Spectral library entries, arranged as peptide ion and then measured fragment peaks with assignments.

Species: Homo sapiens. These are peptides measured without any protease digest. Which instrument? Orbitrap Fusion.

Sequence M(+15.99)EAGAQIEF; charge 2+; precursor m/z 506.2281
[101.023:6]
[101.071:12] (imm(Q))
[101.349:5]
[102.055:29] (imm(E))
[103.604:5]
[107.359:5]
[109.602:6]
[110.071:6]
[120.081:70] (imm(F))
[129.102:8]
[131.070:11]
[133.043:7]
[133.601:12]
[133.606:11]
[134.584:6]
[145.050:8]
[145.086:13]
[163.096:9]
[166.086:63] (y(1))
[167.055:15]
[169.052:15]
[173.438:25]
[173.447:35]
[177.112:28]
[231.113:23]
[265.164:100]
[268.444:9]
[277.085:37] (b(2))
[277.118:57] (y(2)-H2O)
[284.125:10] (b(3)-CH4SO)
[299.062:12]
[301.059:49]
[314.095:20]
[314.119:19]
[331.342:10]
[346.974:21]
[348.123:42] (b(3))
[418.156:28]
[418.195:34]
[419.997:38]
[476.180:11] (b(5))
[493.208:27]
[584.061:17]
[599.116:70]
[604.240:46] (b(6))
[828.157:17]
[872.526:39]
[874.736:20]
[892.249:17]
Estimated probability: 99%

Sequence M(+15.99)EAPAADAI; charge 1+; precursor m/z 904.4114
[141.100:14]
[169.097:37]
[173.443:12]
[186.124:3]
[187.071:4]
[195.077:3]
[203.139:6] (y(2))
[210.087:4]
[213.087:7] (b(2)-CH4SO)
[240.134:38] (int. APA)
[249.091:6] (a(2))
[256.093:7]
[258.109:14] (int. AAD)
[259.075:14]
[266.114:9]
[277.085:59] (b(2))
[283.177:4]
[284.124:31] (b(3)-CH4SO)
[301.151:3]
[303.102:5]
[309.157:10]
[311.173:5] (int. APAA)
[325.187:4]
[326.135:3]
[329.146:8] (int. AADA)
[330.112:11]
[337.151:8]
[346.144:3]
[348.122:82] (b(3))
[351.166:3]
[355.162:100] (int. PAAD)
[371.194:2] (y(4)-H2O)
[374.138:15]
[379.162:2]
[380.193:4]
[381.177:6] (b(4)-CH4SO)
[387.170:4]
[389.203:4] (y(4))
[398.204:15]
[407.157:3]
[408.188:9]
[422.204:3]
[426.199:64] (int. PAADA)
[444.210:7]
[445.176:5] (b(4))
[452.215:5] (b(5)-CH4SO)
[469.241:4]
[488.218:3] (a(5))
[497.236:7]
[511.287:2]
[516.212:13] (b(5))
[523.252:5] (b(6)-CH4SO)
[539.283:14] (y(6)-H2O)
[557.294:80] (y(6))
[559.255:2] (a(6))
[565.227:5]
[587.250:7] (b(6))
[593.221:5]
[628.330:13] (y(7))
[638.279:5] (b(7)-CH4SO)
[702.277:5] (b(7))
[709.313:6] (b(8)-CH4SO)
[745.323:2] (a(8))
[773.317:3] (b(8))
Estimated probability: 99%

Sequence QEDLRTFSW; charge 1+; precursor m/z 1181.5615
[146.548:2]
[146.564:3]
[146.571:1]
[173.443:7]
[213.135:1]
[241.130:1]
[253.166:5]
[270.193:1] (int. LR)
[292.130:3] (y(2))
[315.600:1]
[317.660:2]
[317.690:2]
[317.714:1]
[317.737:2]
[329.696:1]
[336.203:1]
[354.213:1]
[355.125:4]
[356.109:4]
[373.136:4] (b(3))
[386.501:1]
[422.961:2]
[441.199:2]
[576.638:2]
[582.291:2]
[605.341:2]
[607.284:3]
[623.353:23]
[625.295:3] (b(5)-NH3)
[642.323:5] (b(5))
[679.320:7] (y(5)-NH3)
[691.311:3]
[696.352:2] (y(5))
[708.335:2]
[715.374:4]
[726.345:2] (b(6)-NH3)
[765.410:2]
[791.424:5] (y(6)-H2O)
[809.432:100] (y(6))
[882.420:2]
[882.543:2]
[924.461:13] (y(7))
[977.470:12] (b(8))
[978.455:7]
[995.482:33]
[1137.536:5]
[1145.535:2]
[1146.516:3]
[1163.549:36] (precursor-H2O)
[1164.537:25] (precursor-NH3)
Estimated probability: 99%